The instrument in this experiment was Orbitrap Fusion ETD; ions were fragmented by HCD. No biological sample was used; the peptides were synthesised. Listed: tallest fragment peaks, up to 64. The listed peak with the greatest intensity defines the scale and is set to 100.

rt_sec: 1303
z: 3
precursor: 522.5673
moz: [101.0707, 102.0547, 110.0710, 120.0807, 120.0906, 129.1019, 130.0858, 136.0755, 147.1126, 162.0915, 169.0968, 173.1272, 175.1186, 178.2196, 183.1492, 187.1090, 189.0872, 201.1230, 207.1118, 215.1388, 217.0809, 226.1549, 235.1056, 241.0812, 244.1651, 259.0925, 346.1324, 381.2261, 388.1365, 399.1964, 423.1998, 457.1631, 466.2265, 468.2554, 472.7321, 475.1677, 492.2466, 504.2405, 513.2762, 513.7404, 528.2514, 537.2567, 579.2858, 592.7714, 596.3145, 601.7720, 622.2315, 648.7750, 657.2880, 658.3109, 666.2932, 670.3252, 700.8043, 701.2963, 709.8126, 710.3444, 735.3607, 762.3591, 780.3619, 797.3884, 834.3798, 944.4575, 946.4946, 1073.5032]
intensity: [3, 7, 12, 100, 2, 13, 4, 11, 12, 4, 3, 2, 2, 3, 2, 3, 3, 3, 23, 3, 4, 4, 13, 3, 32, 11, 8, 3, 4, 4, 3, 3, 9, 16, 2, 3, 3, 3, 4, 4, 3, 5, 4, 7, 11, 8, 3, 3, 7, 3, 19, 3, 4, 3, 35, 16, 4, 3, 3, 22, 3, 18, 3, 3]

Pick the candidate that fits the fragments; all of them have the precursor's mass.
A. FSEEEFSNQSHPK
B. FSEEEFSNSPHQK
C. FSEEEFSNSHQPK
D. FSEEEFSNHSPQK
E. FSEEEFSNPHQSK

A
Matched ions (b and y): 17 for A, 14 for B, 15 for C, 14 for D and 14 for E.

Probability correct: 99%
Peak labels: y1 at 147.1126 | y2 at 244.1651 | y3 at 381.2261 | y4 at 468.2554 | y5 at 596.3145 | y6 at 710.3444 | y7 at 797.3884 | y7^2 at 399.1964 | y8 at 944.4575 | y8^2 at 472.7321 | y9 at 1073.5032 | y9^2 at 537.2567 | y10^2 at 601.7720 | y11^2 at 666.2932 | y12^2 at 709.8126 | b2 at 235.1056 | b5 at 622.2315 | y1-H2O at 129.1019 | y1-NH3 at 130.0858 | y2-H2O at 226.1549 | y5-NH3 at 579.2858 | y7-NH3 at 780.3619 | y9-H2O^2 at 528.2514 | y10-H2O^2 at 592.7714 | y11-H2O^2 at 657.2880 | y12-H2O^2 at 700.8043 | b3-H2O at 346.1324 | b12-H2O^2 at 701.2963 | a2 at 207.1118 | int(SE-CO) at 189.0872 | int(SE) at 217.0809 | int(EE-H2O) at 241.0812 | int(EE) at 259.0925 | int(EEE) at 388.1365 | int(SEEE) at 475.1677 | Q immonium at 101.0707 | E immonium at 102.0547 | H immonium at 110.0710 | F immonium at 120.0807